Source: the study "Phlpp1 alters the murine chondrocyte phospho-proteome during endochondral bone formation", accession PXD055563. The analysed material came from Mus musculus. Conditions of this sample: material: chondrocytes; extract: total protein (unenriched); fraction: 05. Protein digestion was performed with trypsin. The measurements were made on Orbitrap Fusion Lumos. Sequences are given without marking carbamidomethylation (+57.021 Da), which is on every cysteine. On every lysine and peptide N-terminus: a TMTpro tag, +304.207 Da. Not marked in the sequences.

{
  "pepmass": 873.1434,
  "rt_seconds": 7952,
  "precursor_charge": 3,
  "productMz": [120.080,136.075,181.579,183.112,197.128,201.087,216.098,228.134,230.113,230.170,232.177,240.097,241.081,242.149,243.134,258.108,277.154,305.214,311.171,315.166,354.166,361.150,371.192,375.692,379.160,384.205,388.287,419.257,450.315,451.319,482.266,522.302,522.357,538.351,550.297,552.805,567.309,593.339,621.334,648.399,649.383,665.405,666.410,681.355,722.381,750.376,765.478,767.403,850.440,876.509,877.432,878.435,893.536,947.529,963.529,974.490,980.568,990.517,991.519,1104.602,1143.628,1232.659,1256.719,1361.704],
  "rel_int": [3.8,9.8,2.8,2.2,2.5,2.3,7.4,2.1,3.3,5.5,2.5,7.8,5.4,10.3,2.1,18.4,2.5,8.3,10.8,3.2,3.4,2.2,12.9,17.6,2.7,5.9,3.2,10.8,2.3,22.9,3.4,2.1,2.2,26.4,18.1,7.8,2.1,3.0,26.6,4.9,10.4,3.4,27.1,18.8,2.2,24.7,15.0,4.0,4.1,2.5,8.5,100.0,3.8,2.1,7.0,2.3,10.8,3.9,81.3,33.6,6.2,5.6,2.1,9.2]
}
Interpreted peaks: y1 +K 451.319, y2 +S 538.351, y3 +Q 666.410, y4 +V 765.478, y5 +Q 893.536, y6 +S 980.568, y7 +Y 1143.628, y8 +I 1256.719, b1 +N 419.257, b2 +M 550.297, b3 +A 621.334, b4 +E 750.376, b5 +Q 878.435, b6 +I 991.519, b7 +I 1104.602, b8 +Q 1232.659, b9 +E 1361.704, y3-18 648.399, y3-17 649.383, y5-17 876.509, b6-17 974.490, a2 522.302, a3 593.339, a4 722.381, a5 850.440, a6 963.529, int(AE) 201.087, int(SQ) 216.098, int(QV) 228.134, int(EQ-28) 230.113, int(EQ-18) 240.097, int(QI) 242.149, int(EI) 243.134, int(EQ) 258.108, int(IY) 277.154, int(SQV) 315.166, int(YSQ-18) 361.150, int(EQI) 371.192, int(YSQ) 379.160, immonium Y 136.075, whole tag 305.214
Hits:
* NMAEQIIQEIYSQVQSK [secure, 99%]
Mods: only the fixed ones
Molecular formula: C102[13C]14H191N25[15N]4O36S
Matched intensity: 82%
Backbone bonds with an ion: 16 of 16
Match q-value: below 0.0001
Protein match: Transketolase (Tkt, P40142)
Residues: 265-281
Species: Mus musculus
Neutral mass: 2616.408 Da
Residues the ladder does not order: none